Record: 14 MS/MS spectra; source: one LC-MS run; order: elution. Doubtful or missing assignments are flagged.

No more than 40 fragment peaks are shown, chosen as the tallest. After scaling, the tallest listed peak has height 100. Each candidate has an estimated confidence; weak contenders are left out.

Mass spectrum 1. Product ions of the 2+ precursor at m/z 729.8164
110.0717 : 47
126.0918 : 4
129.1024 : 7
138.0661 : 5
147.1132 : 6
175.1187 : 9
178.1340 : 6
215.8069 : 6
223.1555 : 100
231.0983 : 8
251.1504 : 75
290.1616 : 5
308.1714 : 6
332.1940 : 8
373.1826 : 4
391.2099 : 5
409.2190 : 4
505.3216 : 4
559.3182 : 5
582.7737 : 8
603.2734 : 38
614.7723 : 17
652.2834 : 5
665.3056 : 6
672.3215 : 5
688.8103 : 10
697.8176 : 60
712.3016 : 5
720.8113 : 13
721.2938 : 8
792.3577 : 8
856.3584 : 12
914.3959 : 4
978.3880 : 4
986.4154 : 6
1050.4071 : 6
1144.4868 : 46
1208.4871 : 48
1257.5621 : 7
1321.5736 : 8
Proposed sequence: HIGTGGM[Oxidation]ADTRDPD
Confidence in the match: medium
Could also be: n/a
Observed mass: 1457.618 Da
Annotated peaks:
110.0717 : 47 immonium H
126.0918 : 4 ?
129.1024 : 7 ?
138.0661 : 5 ?
147.1132 : 6 ?
175.1187 : 9 ?
178.1340 : 6 ?
215.8069 : 6 ?
223.1555 : 100 a2
231.0983 : 8 y2
251.1504 : 75 b2
290.1616 : 5 b3-H2O
308.1714 : 6 b3
332.1940 : 8 ?
373.1826 : 4 internal DTR
391.2099 : 5 b4-H2O
409.2190 : 4 b4
505.3216 : 4 ?
559.3182 : 5 ?
582.7737 : 8 ?
603.2734 : 38 y5
614.7723 : 17 b12^2
652.2834 : 5 b7-H2O
665.3056 : 6 ?
672.3215 : 5 ?
688.8103 : 10 ?
697.8176 : 60 p-CH4SO^2
712.3016 : 5 ?
720.8113 : 13 p-H2O^2
721.2938 : 8 ?
792.3577 : 8 ?
856.3584 : 12 b9
914.3959 : 4 ?
978.3880 : 4 ?
986.4154 : 6 y10-CH4SO
1050.4071 : 6 y10
1144.4868 : 46 y12-CH4SO
1208.4871 : 48 y12
1257.5621 : 7 y13-CH4SO
1321.5736 : 8 y13

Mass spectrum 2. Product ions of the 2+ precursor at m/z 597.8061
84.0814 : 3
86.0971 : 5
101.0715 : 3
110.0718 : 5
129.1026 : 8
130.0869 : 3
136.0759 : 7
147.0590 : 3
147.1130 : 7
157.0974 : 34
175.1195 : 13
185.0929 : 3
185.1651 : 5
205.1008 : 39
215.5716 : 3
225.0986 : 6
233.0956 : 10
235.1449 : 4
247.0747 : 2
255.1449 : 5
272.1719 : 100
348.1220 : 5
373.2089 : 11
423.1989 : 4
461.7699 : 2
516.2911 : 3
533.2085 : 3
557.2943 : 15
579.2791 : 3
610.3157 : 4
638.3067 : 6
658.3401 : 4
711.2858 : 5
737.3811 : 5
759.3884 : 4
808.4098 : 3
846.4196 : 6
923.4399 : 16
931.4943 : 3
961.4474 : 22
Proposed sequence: VIC[Propionamide]NHVADPR
Confidence in the match: low
Could also be: n/a
Observed mass: 1193.598 Da
Annotated peaks:
84.0814 : 3 ?
86.0971 : 5 immonium L/I
101.0715 : 3 ?
110.0718 : 5 immonium H
129.1026 : 8 ?
130.0869 : 3 ?
136.0759 : 7 ?
147.0590 : 3 ?
147.1130 : 7 ?
157.0974 : 34 ?
175.1195 : 13 y1
185.0929 : 3 ?
185.1651 : 5 a2
205.1008 : 39 ?
215.5716 : 3 ?
225.0986 : 6 ?
233.0956 : 10 ?
235.1449 : 4 ?
247.0747 : 2 ?
255.1449 : 5 y2-NH3
272.1719 : 100 y2
348.1220 : 5 ?
373.2089 : 11 ?
423.1989 : 4 internal HVAD
461.7699 : 2 ?
516.2911 : 3 ?
533.2085 : 3 ?
557.2943 : 15 y5
579.2791 : 3 ?
610.3157 : 4 a5
638.3067 : 6 b5
658.3401 : 4 ?
711.2858 : 5 ?
737.3811 : 5 b6
759.3884 : 4 ?
808.4098 : 3 b7
846.4196 : 6 ?
923.4399 : 16 b8
931.4943 : 3 ?
961.4474 : 22 ?

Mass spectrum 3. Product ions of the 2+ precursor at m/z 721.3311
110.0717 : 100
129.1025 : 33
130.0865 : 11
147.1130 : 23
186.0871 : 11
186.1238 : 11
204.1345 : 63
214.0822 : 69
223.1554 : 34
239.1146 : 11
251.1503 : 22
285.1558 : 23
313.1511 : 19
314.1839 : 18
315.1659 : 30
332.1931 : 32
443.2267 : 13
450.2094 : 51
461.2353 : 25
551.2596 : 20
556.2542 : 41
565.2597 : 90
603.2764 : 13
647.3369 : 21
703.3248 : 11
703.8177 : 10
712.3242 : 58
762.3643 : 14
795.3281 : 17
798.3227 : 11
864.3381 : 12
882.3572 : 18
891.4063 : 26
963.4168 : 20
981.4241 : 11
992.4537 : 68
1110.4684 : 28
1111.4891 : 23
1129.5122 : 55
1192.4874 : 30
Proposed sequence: [Formyl]-NAVHTEDSVEQGK
Confidence in the match: fairly high
Could also be: n/a
Backbone bonds with an ion: 11 of 12
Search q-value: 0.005
Observed mass: 1440.648 Da
Annotated peaks:
110.0717 : 100 immonium H
129.1025 : 33 y1-H2O
130.0865 : 11 y1-NH3
147.1130 : 23 y1
186.0871 : 11 a2
186.1238 : 11 y2-H2O
204.1345 : 63 y2
214.0822 : 69 b2
223.1554 : 34 ?
239.1146 : 11 internal HT
251.1503 : 22 ?
285.1558 : 23 a3
313.1511 : 19 b3
314.1839 : 18 y3-H2O
315.1659 : 30 y3-NH3
332.1931 : 32 y3
443.2267 : 13 y4-H2O
450.2094 : 51 b4
461.2353 : 25 y4
551.2596 : 20 b5
556.2542 : 41 y10-H2O^2
565.2597 : 90 y10^2
603.2764 : 13 ?
647.3369 : 21 y6
703.3248 : 11 ?
703.8177 : 10 ?
712.3242 : 58 p-H2O^2
762.3643 : 14 y7
795.3281 : 17 b7
798.3227 : 11 ?
864.3381 : 12 ?
882.3572 : 18 b8
891.4063 : 26 y8
963.4168 : 20 b9-H2O
981.4241 : 11 b9
992.4537 : 68 y9
1110.4684 : 28 b10
1111.4891 : 23 ?
1129.5122 : 55 y10
1192.4874 : 30 ?

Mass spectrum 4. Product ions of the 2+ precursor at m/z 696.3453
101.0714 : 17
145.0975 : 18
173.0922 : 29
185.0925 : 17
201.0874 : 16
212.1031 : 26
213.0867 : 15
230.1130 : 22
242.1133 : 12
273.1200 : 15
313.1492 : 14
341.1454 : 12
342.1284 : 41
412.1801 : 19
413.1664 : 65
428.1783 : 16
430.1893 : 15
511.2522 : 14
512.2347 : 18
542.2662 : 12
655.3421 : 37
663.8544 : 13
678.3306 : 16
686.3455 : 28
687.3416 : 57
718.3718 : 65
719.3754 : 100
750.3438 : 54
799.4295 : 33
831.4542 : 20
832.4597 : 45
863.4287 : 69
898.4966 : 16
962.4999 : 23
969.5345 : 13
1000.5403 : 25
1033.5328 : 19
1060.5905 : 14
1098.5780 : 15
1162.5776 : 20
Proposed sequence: QTEAVLSM[Oxidation]RP[Oxidation]ID
Confidence in the match: very low
Could also be: n/a
Observed mass: 1390.676 Da
Annotated peaks:
101.0714 : 17 a1
145.0975 : 18 ?
173.0922 : 29 internal EA-CO
185.0925 : 17 ?
201.0874 : 16 internal EA
212.1031 : 26 b2-H2O
213.0867 : 15 b2-NH3
230.1130 : 22 b2
242.1133 : 12 ?
273.1200 : 15 ?
313.1492 : 14 ?
341.1454 : 12 b3-H2O
342.1284 : 41 b3-NH3
412.1801 : 19 b4-H2O
413.1664 : 65 b4-NH3
428.1783 : 16 ?
430.1893 : 15 b4
511.2522 : 14 b5-H2O
512.2347 : 18 b5-NH3
542.2662 : 12 ?
655.3421 : 37 ?
663.8544 : 13 ?
678.3306 : 16 ?
686.3455 : 28 y6-CH4SO
687.3416 : 57 p-H2O^2
718.3718 : 65 ?
719.3754 : 100 ?
750.3438 : 54 y6
799.4295 : 33 y7-CH4SO
831.4542 : 20 ?
832.4597 : 45 ?
863.4287 : 69 y7
898.4966 : 16 y8-CH4SO
962.4999 : 23 y8
969.5345 : 13 y9-CH4SO
1000.5403 : 25 ?
1033.5328 : 19 y9
1060.5905 : 14 ?
1098.5780 : 15 y10-CH4SO
1162.5776 : 20 y10

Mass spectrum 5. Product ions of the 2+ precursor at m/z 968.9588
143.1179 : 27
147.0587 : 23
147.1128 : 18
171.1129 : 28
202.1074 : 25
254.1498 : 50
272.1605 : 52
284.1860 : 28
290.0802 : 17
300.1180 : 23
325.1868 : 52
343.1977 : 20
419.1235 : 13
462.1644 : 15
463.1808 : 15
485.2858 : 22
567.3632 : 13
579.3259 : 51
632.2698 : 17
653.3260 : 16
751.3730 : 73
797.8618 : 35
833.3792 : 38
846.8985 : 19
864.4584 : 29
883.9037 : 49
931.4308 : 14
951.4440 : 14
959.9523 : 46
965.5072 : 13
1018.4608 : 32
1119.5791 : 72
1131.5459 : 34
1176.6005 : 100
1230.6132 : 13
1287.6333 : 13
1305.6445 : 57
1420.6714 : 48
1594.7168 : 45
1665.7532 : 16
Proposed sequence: GLTAC[Propionamide]DEGPGTIGDRFEK
Confidence in the match: fairly high
Could also be: n/a
Backbone bonds with an ion: 12 of 17
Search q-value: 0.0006
Observed mass: 1935.903 Da
Annotated peaks:
143.1179 : 27 a2
147.0587 : 23 ?
147.1128 : 18 y1
171.1129 : 28 b2
202.1074 : 25 ?
254.1498 : 50 b3-H2O
272.1605 : 52 b3
284.1860 : 28 ?
290.0802 : 17 internal C[Propionamide]D
300.1180 : 23 ?
325.1868 : 52 b4-H2O
343.1977 : 20 b4
419.1235 : 13 internal C[Propionamide]DE
462.1644 : 15 internal TAC[Propionamide]D
463.1808 : 15 ?
485.2858 : 22 ?
567.3632 : 13 ?
579.3259 : 51 y4
632.2698 : 17 b6
653.3260 : 16 y12^2
751.3730 : 73 y6
797.8618 : 35 y14^2
833.3792 : 38 y15^2
846.8985 : 19 ?
864.4584 : 29 y7
883.9037 : 49 y16^2
931.4308 : 14 ?
951.4440 : 14 ?
959.9523 : 46 p-H2O^2
965.5072 : 13 y8
1018.4608 : 32 ?
1119.5791 : 72 y10
1131.5459 : 34 ?
1176.6005 : 100 y11
1230.6132 : 13 ?
1287.6333 : 13 y12-H2O
1305.6445 : 57 y12
1420.6714 : 48 y13
1594.7168 : 45 y14
1665.7532 : 16 y15

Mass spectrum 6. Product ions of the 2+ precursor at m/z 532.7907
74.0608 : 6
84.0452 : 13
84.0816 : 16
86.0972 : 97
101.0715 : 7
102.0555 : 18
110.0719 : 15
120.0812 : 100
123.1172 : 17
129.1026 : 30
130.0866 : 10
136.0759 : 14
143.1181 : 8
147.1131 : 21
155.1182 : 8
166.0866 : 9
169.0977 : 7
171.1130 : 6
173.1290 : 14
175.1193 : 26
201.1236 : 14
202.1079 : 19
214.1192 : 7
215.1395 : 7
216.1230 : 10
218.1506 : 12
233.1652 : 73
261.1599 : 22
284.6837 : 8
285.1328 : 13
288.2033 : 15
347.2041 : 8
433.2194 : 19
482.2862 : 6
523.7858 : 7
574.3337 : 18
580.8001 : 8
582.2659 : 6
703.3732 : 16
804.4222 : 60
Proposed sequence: FLTENLTAR
Confidence in the match: high
Could also be: n/a
Backbone bonds with an ion: 5 of 8
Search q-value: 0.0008
Observed mass: 1063.567 Da
Annotated peaks:
74.0608 : 6 immonium T
84.0452 : 13 immonium E-H2O
84.0816 : 16 ?
86.0972 : 97 immonium L/I
101.0715 : 7 ?
102.0555 : 18 immonium E
110.0719 : 15 ?
120.0812 : 100 immonium F
123.1172 : 17 ?
129.1026 : 30 ?
130.0866 : 10 ?
136.0759 : 14 ?
143.1181 : 8 ?
147.1131 : 21 ?
155.1182 : 8 ?
166.0866 : 9 ?
169.0977 : 7 ?
171.1130 : 6 ?
173.1290 : 14 ?
175.1193 : 26 y1
201.1236 : 14 ?
202.1079 : 19 ?
214.1192 : 7 ?
215.1395 : 7 internal LT
216.1230 : 10 ?
218.1506 : 12 ?
233.1652 : 73 a2
261.1599 : 22 b2
284.6837 : 8 ?
285.1328 : 13 ?
288.2033 : 15 ?
347.2041 : 8 y3
433.2194 : 19 ?
482.2862 : 6 ?
523.7858 : 7 p-H2O^2
574.3337 : 18 y5
580.8001 : 8 ?
582.2659 : 6 ?
703.3732 : 16 y6
804.4222 : 60 y7

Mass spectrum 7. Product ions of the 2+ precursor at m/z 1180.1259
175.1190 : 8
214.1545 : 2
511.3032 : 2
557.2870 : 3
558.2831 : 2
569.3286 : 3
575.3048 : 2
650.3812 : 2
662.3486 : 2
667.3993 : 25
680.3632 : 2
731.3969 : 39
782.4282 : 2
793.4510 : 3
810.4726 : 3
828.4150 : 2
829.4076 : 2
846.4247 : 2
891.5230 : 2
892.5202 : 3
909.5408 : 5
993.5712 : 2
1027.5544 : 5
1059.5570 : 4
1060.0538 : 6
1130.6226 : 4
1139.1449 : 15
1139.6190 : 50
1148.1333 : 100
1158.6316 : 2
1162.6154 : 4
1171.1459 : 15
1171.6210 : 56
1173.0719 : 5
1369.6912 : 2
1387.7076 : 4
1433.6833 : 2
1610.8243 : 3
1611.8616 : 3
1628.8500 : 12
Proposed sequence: QLPSGTLLVTGPYSVN[Deamidated]GVPM[Oxidation]RR
Confidence in the match: fairly high
Could also be: QLPSGTLLVTGPYSVN[Deamidated]GVP[Oxidation]MRR [very low]
Positional isomers that this scan does not fully resolve.
Backbone bonds with an ion: 7 of 21
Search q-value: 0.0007
Observed mass: 2358.237 Da
Annotated peaks for the first candidate:
175.1190 : 8 y1
214.1545 : 2 a2
511.3032 : 2 ?
557.2870 : 3 ?
558.2831 : 2 y4-NH3
569.3286 : 3 internal PSGTLL
575.3048 : 2 y4
650.3812 : 2 ?
662.3486 : 2 ?
667.3993 : 25 y6-CH4SO
680.3632 : 2 b7-NH3
731.3969 : 39 y6
782.4282 : 2 y7-CH4SO
793.4510 : 3 b8-NH3
810.4726 : 3 b8
828.4150 : 2 ?
829.4076 : 2 ?
846.4247 : 2 y7
891.5230 : 2 b9-H2O
892.5202 : 3 b9-NH3
909.5408 : 5 b9
993.5712 : 2 ?
1027.5544 : 5 y20-CH4SO^2
1059.5570 : 4 y20^2
1060.0538 : 6 y20^2 iso1
1130.6226 : 4 ?
1139.1449 : 15 ?
1139.6190 : 50 ?
1148.1333 : 100 p-CH4SO^2
1158.6316 : 2 ?
1162.6154 : 4 ?
1171.1459 : 15 ?
1171.6210 : 56 p-NH3^2
1173.0719 : 5 ?
1369.6912 : 2 ?
1387.7076 : 4 ?
1433.6833 : 2 y13-NH3
1610.8243 : 3 ?
1611.8616 : 3 ?
1628.8500 : 12 b16

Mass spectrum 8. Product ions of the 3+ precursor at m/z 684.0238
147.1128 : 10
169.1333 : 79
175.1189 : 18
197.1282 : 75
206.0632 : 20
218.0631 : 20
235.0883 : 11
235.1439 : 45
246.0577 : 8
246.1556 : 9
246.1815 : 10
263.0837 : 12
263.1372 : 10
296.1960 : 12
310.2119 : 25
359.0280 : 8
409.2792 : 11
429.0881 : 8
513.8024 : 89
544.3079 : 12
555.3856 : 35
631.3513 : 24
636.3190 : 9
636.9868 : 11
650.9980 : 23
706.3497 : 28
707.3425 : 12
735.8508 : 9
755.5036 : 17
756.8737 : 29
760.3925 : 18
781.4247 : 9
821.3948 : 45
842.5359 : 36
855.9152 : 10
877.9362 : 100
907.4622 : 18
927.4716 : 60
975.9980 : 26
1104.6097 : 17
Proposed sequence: unidentified
Observed mass: 2049.050 Da

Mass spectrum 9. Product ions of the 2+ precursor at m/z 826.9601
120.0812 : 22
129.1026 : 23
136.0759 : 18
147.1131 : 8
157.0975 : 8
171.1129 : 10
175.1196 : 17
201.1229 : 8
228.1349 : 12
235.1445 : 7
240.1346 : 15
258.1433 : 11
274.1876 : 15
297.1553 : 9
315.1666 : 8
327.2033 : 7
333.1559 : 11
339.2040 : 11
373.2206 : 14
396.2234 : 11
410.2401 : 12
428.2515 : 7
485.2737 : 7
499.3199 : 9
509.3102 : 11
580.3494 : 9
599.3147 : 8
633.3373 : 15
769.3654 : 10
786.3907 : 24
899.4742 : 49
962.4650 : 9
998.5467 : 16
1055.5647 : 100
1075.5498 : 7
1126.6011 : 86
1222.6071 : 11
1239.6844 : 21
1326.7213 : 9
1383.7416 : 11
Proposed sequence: VGLGSLAGVIH[Oxidation]PYPTR
Confidence in the match: medium
Could also be: n/a
Observed mass: 1651.906 Da
Annotated peaks:
120.0812 : 22 ?
129.1026 : 23 a2
136.0759 : 18 immonium Y
147.1131 : 8 ?
157.0975 : 8 b2
171.1129 : 10 internal GL
175.1196 : 17 y1
201.1229 : 8 internal SL
228.1349 : 12 internal GLG
235.1445 : 7 ?
240.1346 : 15 internal LGS-H2O
258.1433 : 11 internal LGS
274.1876 : 15 ?
297.1553 : 9 ?
315.1666 : 8 internal GLGS
327.2033 : 7 b4
333.1559 : 11 ?
339.2040 : 11 ?
373.2206 : 14 y3
396.2234 : 11 b5-H2O
410.2401 : 12 ?
428.2515 : 7 ?
485.2737 : 7 ?
499.3199 : 9 ?
509.3102 : 11 b6-H2O
580.3494 : 9 b7-H2O
599.3147 : 8 ?
633.3373 : 15 y5
769.3654 : 10 y6-NH3
786.3907 : 24 y6
899.4742 : 49 y7
962.4650 : 9 ?
998.5467 : 16 y8
1055.5647 : 100 y9
1075.5498 : 7 ?
1126.6011 : 86 y10
1222.6071 : 11 ?
1239.6844 : 21 y11
1326.7213 : 9 y12
1383.7416 : 11 y13

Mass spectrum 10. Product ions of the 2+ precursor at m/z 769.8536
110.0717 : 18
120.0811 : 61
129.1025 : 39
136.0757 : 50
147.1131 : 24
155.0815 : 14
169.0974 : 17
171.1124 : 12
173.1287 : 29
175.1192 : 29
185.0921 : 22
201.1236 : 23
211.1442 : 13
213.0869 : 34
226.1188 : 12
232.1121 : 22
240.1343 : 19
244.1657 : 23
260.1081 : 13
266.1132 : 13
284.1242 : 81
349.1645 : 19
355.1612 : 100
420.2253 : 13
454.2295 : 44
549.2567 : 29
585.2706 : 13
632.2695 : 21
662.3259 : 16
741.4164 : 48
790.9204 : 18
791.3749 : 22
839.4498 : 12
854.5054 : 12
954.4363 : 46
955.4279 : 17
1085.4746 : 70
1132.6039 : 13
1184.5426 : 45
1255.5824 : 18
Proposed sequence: DPAAVMYELAEC[Propionamide]R
Confidence in the match: fairly high
Could also be: n/a
Backbone bonds with an ion: 9 of 12
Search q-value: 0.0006
Observed mass: 1537.693 Da
Annotated peaks:
110.0717 : 18 ?
120.0811 : 61 ?
129.1025 : 39 ?
136.0757 : 50 immonium Y
147.1131 : 24 ?
155.0815 : 14 ?
169.0974 : 17 internal PA
171.1124 : 12 internal AV
173.1287 : 29 ?
175.1192 : 29 y1
185.0921 : 22 a2
201.1236 : 23 ?
211.1442 : 13 ?
213.0869 : 34 b2
226.1188 : 12 ?
232.1121 : 22 ?
240.1343 : 19 internal PAA
244.1657 : 23 ?
260.1081 : 13 ?
266.1132 : 13 b3-H2O
284.1242 : 81 b3
349.1645 : 19 y2
355.1612 : 100 b4
420.2253 : 13 ?
454.2295 : 44 b5
549.2567 : 29 ?
585.2706 : 13 b6
632.2695 : 21 ?
662.3259 : 16 y5
741.4164 : 48 ?
790.9204 : 18 ?
791.3749 : 22 y6
839.4498 : 12 ?
854.5054 : 12 ?
954.4363 : 46 y7
955.4279 : 17 ?
1085.4746 : 70 y8
1132.6039 : 13 ?
1184.5426 : 45 y9
1255.5824 : 18 y10

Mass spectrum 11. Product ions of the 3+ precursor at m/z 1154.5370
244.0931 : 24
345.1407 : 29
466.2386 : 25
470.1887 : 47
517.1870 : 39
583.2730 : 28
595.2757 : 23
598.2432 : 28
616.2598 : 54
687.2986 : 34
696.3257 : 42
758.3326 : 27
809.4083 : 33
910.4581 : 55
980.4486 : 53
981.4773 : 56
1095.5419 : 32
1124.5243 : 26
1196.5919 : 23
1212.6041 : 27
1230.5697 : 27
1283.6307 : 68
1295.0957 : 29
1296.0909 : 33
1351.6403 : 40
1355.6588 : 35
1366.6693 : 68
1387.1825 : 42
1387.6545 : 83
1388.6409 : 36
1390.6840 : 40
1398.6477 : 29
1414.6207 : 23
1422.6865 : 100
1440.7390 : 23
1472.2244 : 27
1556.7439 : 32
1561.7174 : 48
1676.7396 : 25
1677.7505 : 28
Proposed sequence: GDTDQVAALENVRDWLDYDSTNATLTEM[Oxidation]TAK as its M+2 isotope
Confidence in the match: high
Could also be: n/a
Backbone bonds with an ion: 18 of 30
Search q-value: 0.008
Observed mass: 3460.589 Da (M+2 peak)
Annotated peaks:
244.0931 : 24 internal DQ
345.1407 : 29 internal TDQ
466.2386 : 25 y4
470.1887 : 47 ?
517.1870 : 39 b5
583.2730 : 28 ?
595.2757 : 23 y5
598.2432 : 28 b6-H2O
616.2598 : 54 b6
687.2986 : 34 b7
696.3257 : 42 y6
758.3326 : 27 b8
809.4083 : 33 y7
910.4581 : 55 y8
980.4486 : 53 ?
981.4773 : 56 y9
1095.5419 : 32 y10
1124.5243 : 26 ?
1196.5919 : 23 y11
1212.6041 : 27 ?
1230.5697 : 27 y21^2
1283.6307 : 68 y12
1295.0957 : 29 y22^2
1296.0909 : 33 ?
1351.6403 : 40 y23^2
1355.6588 : 35 ?
1366.6693 : 68 ?
1387.1825 : 42 ?
1387.6545 : 83 ?
1388.6409 : 36 ?
1390.6840 : 40 y25-CH4SO^2
1398.6477 : 29 y13
1414.6207 : 23 ?
1422.6865 : 100 y25^2
1440.7390 : 23 ?
1472.2244 : 27 y26^2
1556.7439 : 32 ?
1561.7174 : 48 y14
1676.7396 : 25 y15
1677.7505 : 28 y15 iso1

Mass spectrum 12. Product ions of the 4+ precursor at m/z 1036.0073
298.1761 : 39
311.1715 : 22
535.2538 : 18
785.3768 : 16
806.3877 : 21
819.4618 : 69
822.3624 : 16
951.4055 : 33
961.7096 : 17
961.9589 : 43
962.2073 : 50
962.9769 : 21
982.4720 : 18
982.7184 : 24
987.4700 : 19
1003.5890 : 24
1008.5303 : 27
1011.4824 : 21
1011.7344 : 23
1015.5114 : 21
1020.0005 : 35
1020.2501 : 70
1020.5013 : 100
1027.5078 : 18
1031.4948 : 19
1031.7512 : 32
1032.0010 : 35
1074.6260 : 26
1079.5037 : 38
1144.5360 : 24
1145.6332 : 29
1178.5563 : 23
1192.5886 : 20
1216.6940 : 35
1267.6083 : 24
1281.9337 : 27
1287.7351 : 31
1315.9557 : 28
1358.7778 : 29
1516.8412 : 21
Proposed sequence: VPTPNVSVVDLTC[Propionamide]TLDKATSYEEIC[Carbamidomethyl]AAIKEASESGPM[Oxidation]K
Confidence in the match: very low
Could also be: n/a
Observed mass: 4140.000 Da
Annotated peaks:
298.1761 : 39 b3
311.1715 : 22 internal PNV
535.2538 : 18 y5
785.3768 : 16 ?
806.3877 : 21 ?
819.4618 : 69 ?
822.3624 : 16 y8
951.4055 : 33 y9
961.7096 : 17 y35^4
961.9589 : 43 y35^4 iso1
962.2073 : 50 y35^4 iso2
962.9769 : 21 ?
982.4720 : 18 ?
982.7184 : 24 ?
987.4700 : 19 ?
1003.5890 : 24 ?
1008.5303 : 27 b10
1011.4824 : 21 ?
1011.7344 : 23 ?
1015.5114 : 21 ?
1020.0005 : 35 p-CH4SO^4
1020.2501 : 70 p-CH4SO^4 iso1
1020.5013 : 100 p-CH4SO^4 iso2
1027.5078 : 18 ?
1031.4948 : 19 p-H2O^4
1031.7512 : 32 p-NH3^4
1032.0010 : 35 p-NH3^4 iso1
1074.6260 : 26 ?
1079.5037 : 38 y10
1144.5360 : 24 y21^2
1145.6332 : 29 ?
1178.5563 : 23 y32^3
1192.5886 : 20 y11
1216.6940 : 35 ?
1267.6083 : 24 b23^2
1281.9337 : 27 y35^3
1287.7351 : 31 ?
1315.9557 : 28 ?
1358.7778 : 29 ?
1516.8412 : 21 ?

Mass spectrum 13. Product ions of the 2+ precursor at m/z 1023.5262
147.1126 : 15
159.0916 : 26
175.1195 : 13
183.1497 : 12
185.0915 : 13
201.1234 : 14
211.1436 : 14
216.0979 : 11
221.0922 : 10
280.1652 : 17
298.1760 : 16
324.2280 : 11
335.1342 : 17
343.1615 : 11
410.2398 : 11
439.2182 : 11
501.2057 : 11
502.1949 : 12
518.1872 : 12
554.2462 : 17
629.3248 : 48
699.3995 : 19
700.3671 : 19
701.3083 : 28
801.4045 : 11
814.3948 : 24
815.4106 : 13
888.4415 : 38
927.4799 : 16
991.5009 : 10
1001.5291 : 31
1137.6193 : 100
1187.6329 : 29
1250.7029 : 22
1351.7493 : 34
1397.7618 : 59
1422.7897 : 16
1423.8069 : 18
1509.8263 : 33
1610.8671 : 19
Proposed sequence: SC[Trioxidation]IPSLPISVISTAPDAQAK
Confidence in the match: very low
Could also be: n/a
Observed mass: 2045.038 Da
Annotated peaks:
147.1126 : 15 y1
159.0916 : 26 ?
175.1195 : 13 ?
183.1497 : 12 ?
185.0915 : 13 ?
201.1234 : 14 y2-NH3
211.1436 : 14 ?
216.0979 : 11 ?
221.0922 : 10 ?
280.1652 : 17 internal IPS-H2O
298.1760 : 16 internal IPS
324.2280 : 11 internal LPI
335.1342 : 17 ?
343.1615 : 11 ?
410.2398 : 11 ?
439.2182 : 11 ?
501.2057 : 11 ?
502.1949 : 12 ?
518.1872 : 12 b5-H2O
554.2462 : 17 ?
629.3248 : 48 y6
699.3995 : 19 ?
700.3671 : 19 y7
701.3083 : 28 ?
801.4045 : 11 y8
814.3948 : 24 ?
815.4106 : 13 ?
888.4415 : 38 y9
927.4799 : 16 ?
991.5009 : 10 ?
1001.5291 : 31 y10
1137.6193 : 100 ?
1187.6329 : 29 y12
1250.7029 : 22 ?
1351.7493 : 34 ?
1397.7618 : 59 y14
1422.7897 : 16 ?
1423.8069 : 18 ?
1509.8263 : 33 ?
1610.8671 : 19 ?

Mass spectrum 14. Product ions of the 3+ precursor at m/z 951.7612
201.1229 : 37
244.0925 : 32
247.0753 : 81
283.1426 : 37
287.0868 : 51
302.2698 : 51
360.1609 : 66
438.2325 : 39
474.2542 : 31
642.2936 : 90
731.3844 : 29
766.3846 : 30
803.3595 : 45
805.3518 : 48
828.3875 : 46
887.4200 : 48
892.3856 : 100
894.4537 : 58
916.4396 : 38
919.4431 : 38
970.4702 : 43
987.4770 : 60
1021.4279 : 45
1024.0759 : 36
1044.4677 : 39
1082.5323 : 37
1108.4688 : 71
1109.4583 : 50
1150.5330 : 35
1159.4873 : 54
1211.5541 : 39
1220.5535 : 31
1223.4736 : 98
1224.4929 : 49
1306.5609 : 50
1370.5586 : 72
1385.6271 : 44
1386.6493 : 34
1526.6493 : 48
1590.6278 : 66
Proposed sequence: MDIINSEIAYLGYFDSESYGM[Oxidation]TW[Trp->Kynurenin]K
Confidence in the match: fairly high
Could also be: n/a
Backbone bonds with an ion: 15 of 23
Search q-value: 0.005
Observed mass: 2852.262 Da
Annotated peaks:
201.1229 : 37 ?
244.0925 : 32 ?
247.0753 : 81 b2
283.1426 : 37 ?
287.0868 : 51 ?
302.2698 : 51 ?
360.1609 : 66 b3
438.2325 : 39 y3
474.2542 : 31 ?
642.2936 : 90 y5
731.3844 : 29 ?
766.3846 : 30 ?
803.3595 : 45 b7
805.3518 : 48 y6
828.3875 : 46 y7-CH4SO
887.4200 : 48 ?
892.3856 : 100 y7
894.4537 : 58 ?
916.4396 : 38 b8
919.4431 : 38 ?
970.4702 : 43 b9-NH3
987.4770 : 60 b9
1021.4279 : 45 y8
1024.0759 : 36 ?
1044.4677 : 39 y9-CH4SO
1082.5323 : 37 ?
1108.4688 : 71 y9
1109.4583 : 50 ?
1150.5330 : 35 b10
1159.4873 : 54 y10-CH4SO
1211.5541 : 39 ?
1220.5535 : 31 ?
1223.4736 : 98 y10
1224.4929 : 49 ?
1306.5609 : 50 y11-CH4SO
1370.5586 : 72 y11
1385.6271 : 44 ?
1386.6493 : 34 ?
1526.6493 : 48 y13-CH4SO
1590.6278 : 66 y13

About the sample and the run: Sample species: Ectocarpus siliculosus. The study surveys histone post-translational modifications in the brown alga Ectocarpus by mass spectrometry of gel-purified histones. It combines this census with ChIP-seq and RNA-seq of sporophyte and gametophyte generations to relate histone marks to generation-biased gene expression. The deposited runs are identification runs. Conditions of this sample: strain: Ec32; material: histones from isolated nuclei; extract: acid-extracted histones, SDS-PAGE gel band, protease digest. The proteins underwent trypsin digestion. Acquired on Q Exactive HF-X with HCD.